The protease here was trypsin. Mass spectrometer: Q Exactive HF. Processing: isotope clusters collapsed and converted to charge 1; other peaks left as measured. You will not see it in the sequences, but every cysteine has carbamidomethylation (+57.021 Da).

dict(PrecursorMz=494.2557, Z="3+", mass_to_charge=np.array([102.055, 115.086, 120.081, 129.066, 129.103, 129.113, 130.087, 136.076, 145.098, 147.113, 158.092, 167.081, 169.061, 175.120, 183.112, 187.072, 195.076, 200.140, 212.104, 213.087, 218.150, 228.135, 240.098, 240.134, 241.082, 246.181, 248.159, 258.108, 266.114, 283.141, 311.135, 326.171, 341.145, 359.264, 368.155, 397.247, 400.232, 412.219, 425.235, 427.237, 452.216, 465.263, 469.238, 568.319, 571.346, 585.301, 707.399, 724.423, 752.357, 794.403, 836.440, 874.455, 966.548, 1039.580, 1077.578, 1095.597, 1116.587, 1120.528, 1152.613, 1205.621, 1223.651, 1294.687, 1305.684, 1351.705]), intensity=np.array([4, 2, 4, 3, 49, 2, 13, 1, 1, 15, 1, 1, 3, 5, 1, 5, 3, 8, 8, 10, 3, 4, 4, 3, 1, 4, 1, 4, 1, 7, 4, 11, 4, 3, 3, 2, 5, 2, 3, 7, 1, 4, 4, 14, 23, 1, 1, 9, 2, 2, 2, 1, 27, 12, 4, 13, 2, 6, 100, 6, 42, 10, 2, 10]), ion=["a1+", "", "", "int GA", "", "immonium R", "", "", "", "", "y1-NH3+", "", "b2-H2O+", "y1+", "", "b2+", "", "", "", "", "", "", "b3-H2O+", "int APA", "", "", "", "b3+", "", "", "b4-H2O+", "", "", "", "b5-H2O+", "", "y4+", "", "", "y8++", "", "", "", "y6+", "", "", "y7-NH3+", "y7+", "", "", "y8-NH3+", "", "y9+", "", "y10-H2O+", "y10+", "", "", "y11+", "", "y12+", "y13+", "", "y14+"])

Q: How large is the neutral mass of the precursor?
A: 1479.745 Da, found by subtracting 1.00728 from the m/z and multiplying the difference by 3.

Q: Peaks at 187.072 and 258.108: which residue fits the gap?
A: That is a gap of 71.036, so it matches alanine (A) (residue mass 71.037).

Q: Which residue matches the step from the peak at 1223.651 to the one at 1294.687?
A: Subtraction gives 71.036, which matches the residue mass of alanine (A) (71.037).

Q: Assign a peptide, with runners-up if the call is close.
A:
* EGAAGELERPAPAGR (confident, 99%)